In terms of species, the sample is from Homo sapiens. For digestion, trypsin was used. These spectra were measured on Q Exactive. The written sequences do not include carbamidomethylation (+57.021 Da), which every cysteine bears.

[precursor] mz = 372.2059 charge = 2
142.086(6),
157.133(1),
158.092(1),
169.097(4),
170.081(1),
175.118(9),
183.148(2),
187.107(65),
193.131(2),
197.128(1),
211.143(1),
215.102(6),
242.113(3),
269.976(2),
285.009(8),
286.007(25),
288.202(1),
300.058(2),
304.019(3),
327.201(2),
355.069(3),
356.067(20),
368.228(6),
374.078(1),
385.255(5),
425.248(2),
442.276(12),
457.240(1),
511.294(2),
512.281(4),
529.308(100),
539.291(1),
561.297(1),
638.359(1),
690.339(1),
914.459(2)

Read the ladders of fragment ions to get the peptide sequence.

A precursor at m/z 372.2059 with charge 2+ means a neutral mass of 742.397 Da.

y series from the C-terminal end, starting value H2O + H+ (19.018):
y1 175.118: +156.100 = R
y2 288.202: +113.084 = L/I
y3 385.255: +97.053 = P
y4 442.276: +57.021 = G
y5 529.308: +87.032 = S
From: last y ion; to: whole peptide (MH+); difference: 214.10 = maybe D + V; order not shown

Result: <214.10>SGPLR, incomplete where a mass is shown. Leu and Ile weigh the same, so both are written L.

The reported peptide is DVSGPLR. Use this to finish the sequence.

214.10: DV, 214.095 by calculation
Its calculated mass is 742.397 Da, and the precursor gives 742.397.

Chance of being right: 98%
Annotation:
mz,ion
158.092,y1-NH3+
175.118,y1+
183.148,int. PL-CO
187.107,a2+
211.143,int. PL
215.102,b2+
242.113,int. SGP
288.202,y2+
368.228,y3-NH3+
385.255,y3+
425.248,y4-NH3+
442.276,y4+
511.294,y5-H2O+
512.281,y5-NH3+
529.308,y5+